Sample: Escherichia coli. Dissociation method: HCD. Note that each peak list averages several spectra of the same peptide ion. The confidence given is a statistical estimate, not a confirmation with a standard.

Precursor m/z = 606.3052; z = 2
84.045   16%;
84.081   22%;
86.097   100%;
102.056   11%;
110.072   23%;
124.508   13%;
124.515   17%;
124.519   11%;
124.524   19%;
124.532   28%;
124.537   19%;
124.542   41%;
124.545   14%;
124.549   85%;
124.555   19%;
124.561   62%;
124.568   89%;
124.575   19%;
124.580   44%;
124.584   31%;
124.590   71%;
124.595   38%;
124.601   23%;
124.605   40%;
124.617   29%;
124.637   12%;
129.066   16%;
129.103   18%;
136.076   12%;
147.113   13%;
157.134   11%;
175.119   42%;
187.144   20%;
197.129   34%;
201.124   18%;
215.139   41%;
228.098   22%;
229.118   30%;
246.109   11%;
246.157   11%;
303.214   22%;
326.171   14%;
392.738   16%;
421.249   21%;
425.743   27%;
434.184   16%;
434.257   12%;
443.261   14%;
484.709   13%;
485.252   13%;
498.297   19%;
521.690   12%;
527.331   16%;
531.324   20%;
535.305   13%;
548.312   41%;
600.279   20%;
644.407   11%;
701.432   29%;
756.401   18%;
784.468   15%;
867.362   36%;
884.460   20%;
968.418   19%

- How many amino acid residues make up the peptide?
  The peptide is 10 residues long.

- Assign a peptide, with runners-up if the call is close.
  LDTT(+79.97)GLIDRK (0.95)

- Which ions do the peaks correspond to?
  [(84.081, "imm K-NH3"), (86.097, "imm L/I"), (129.103, "y1-H2O"), (147.113, "y1"), (201.124, "a2"), (229.118, "b2"), (303.214, "y2"), (392.738, "y7-H3PO4++"), (443.261, "y8-H3PO4++"), (531.324, "y4"), (644.407, "y5"), (701.432, "y6"), (784.468, "y7-H3PO4")]

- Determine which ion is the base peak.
  m/z 86.097 is identified as imm L/I, representing the immonium ion of leucine or isoleucine.

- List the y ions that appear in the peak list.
  y1, y2, y4, y5 and y6.